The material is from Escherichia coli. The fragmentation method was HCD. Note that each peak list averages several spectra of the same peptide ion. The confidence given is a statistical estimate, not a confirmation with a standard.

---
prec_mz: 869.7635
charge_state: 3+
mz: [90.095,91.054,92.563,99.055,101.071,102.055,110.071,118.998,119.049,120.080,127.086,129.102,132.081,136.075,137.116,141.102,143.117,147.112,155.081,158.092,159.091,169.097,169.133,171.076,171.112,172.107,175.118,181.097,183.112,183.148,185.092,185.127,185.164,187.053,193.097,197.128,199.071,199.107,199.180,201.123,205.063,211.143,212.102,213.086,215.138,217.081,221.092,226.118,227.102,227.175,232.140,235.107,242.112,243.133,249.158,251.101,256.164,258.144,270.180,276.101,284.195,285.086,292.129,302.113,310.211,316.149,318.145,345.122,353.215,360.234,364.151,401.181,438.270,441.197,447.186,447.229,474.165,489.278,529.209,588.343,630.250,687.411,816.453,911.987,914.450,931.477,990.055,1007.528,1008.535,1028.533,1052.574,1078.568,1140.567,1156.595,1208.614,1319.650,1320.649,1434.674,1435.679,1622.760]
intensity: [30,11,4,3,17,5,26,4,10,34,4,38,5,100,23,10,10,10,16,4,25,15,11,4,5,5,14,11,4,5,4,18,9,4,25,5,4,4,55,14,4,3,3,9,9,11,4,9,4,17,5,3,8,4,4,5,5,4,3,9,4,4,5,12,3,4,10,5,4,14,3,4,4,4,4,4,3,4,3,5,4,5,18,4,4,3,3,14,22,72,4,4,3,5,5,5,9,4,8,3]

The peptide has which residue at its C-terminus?
Arginine [R].

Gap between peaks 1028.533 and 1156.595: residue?
For a gap of 128.062, the match is glutamine (Q), with residue mass 128.059.

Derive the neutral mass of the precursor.
From (m/z − 1.00728) × 3 we get 2606.269 Da.

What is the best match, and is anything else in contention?
1. LITCASEVGIWDYQPDEVVEKGR [0.99]

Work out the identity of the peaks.
101.07 -> imm Q; 102.06 -> imm E; 136.08 -> imm Y; 158.09 -> y1-NH3; 159.09 -> imm W; 172.11 -> y3-NH3++; 175.12 -> y1; 199.18 -> a2; 227.18 -> b2; 232.14 -> y2; 270.18 -> internal VGI; 276.10 -> internal TCA; 310.21 -> b3-H2O; 316.15 -> internal SEV; 318.15 -> internal ITC; 360.23 -> y3; 441.20 -> internal PDEV; 489.28 -> y4; 588.34 -> y5; 687.41 -> y6; 816.45 -> y7; 914.45 -> y8-NH3; 931.48 -> y8; 1028.53 -> y9; 1156.60 -> y10; 1319.65 -> y11; 1434.67 -> y12

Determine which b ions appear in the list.
b2.